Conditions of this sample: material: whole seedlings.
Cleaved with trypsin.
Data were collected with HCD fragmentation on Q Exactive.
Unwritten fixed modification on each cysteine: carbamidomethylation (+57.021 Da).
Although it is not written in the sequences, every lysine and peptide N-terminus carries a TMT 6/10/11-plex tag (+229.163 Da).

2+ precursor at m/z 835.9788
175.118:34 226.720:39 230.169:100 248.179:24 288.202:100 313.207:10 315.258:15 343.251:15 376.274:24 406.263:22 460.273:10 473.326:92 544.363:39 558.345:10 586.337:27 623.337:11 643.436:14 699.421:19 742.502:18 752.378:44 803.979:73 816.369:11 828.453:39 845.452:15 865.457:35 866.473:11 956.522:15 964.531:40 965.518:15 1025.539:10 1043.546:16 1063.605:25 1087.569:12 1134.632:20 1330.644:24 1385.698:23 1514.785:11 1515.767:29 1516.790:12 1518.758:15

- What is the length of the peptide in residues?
  Residues: 10.

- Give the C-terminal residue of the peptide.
  Lysine, written K.

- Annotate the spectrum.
  376.274 → y1 +K
473.326 → y2 +P
544.363 → y3 +A
643.436 → y4 +V
742.502 → y5 +V
816.369 → b4
460.273 → b2-CH4SO
623.337 → b3-CH4SO
752.378 → b4-CH4SO
865.457 → b5-CH4SO
964.531 → b6-CH4SO
1063.605 → b7-CH4SO
1134.632 → b8-CH4SO
803.979 → p-CH4SO²⁺
230.169 → whole tag
866.473 → b5-CH4SO+i
965.518 → b6-CH4SO+i

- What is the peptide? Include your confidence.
  1. M(+15.99)FYEIVVAPK, confident, 99%
Likely also present: INELEQSINDLR, charge 2, m/z 836.95; its peaks: y1 175.118, y2 288.202, b3 586.337, b4 699.421, b5 828.453, y7 845.452, b6 956.522, b7 1043.546, y9 1087.569, y11 1330.644, b10 1385.698